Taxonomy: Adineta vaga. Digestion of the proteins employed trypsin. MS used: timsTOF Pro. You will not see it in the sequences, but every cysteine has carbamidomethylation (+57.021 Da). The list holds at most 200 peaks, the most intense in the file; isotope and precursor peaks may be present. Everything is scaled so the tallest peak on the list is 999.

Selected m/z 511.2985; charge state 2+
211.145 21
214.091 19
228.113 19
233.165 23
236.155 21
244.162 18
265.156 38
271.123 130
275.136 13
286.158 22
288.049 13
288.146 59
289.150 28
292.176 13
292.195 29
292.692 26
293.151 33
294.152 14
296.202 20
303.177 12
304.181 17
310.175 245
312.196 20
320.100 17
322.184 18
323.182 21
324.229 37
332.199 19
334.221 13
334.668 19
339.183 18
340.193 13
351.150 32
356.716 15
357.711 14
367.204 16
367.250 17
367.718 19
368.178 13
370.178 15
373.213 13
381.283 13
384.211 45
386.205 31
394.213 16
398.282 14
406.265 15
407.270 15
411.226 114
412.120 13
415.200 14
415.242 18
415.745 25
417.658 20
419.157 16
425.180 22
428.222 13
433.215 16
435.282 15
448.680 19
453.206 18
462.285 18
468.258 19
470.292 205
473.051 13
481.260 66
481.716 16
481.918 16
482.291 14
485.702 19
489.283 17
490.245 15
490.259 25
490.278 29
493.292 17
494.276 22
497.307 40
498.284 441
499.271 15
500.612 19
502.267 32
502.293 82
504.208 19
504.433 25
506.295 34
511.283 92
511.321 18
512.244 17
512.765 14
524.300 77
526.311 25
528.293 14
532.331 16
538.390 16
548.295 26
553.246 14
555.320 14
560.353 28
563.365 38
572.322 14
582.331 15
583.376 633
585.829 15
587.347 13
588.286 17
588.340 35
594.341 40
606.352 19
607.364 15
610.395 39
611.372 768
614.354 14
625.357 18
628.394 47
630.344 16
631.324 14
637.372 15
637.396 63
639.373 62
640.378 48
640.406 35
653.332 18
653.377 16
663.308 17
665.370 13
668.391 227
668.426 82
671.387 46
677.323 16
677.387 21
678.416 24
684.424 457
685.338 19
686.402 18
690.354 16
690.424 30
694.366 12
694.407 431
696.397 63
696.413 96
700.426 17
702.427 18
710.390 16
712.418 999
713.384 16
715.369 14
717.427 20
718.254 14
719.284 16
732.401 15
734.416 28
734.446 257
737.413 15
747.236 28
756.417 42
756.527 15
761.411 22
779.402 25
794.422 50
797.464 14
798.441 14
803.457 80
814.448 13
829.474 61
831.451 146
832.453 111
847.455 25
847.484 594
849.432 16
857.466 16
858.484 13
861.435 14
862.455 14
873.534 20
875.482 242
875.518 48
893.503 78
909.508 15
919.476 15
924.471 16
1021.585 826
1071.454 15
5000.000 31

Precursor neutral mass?
1020.582 Da [(m/z − 1.00728) × 2].

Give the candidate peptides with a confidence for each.
MRPLITYK (confidence 99%)

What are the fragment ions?
y2 at 310.18, y3 at 411.23, y4 at 524.30, y5 at 637.40, y6 at 734.45, b2 at 288.15, b4 at 498.28, b5 at 611.37, b6 at 712.42, b6++ at 356.72, b7 at 875.48, y2-NH3 at 293.15, y4-H2O at 506.30, y6-NH3 at 717.43, y7-NH3 at 873.53, b2-NH3 at 271.12, b3-NH3 at 368.18, b4-NH3 at 481.26, b5-NH3 at 594.34, b6-H2O at 694.41, b7-H2O at 857.47, a4 at 470.29, a5 at 583.38, a6 at 684.42, a7 at 847.48, precursor-H2O++ at 502.29, precursor at 1021.59, int. PL at 211.15, int. PLI at 324.23, int. PLITY at 588.34, y2-NH3 isotope at 294.15

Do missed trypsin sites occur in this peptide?
Missed cleavages: none.

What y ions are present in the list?
y2, y3, y4, y5 and y6.

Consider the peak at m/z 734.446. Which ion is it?
That peak, m/z 734.446, is y6: the last 6 residues (PLITYK), charge 1+.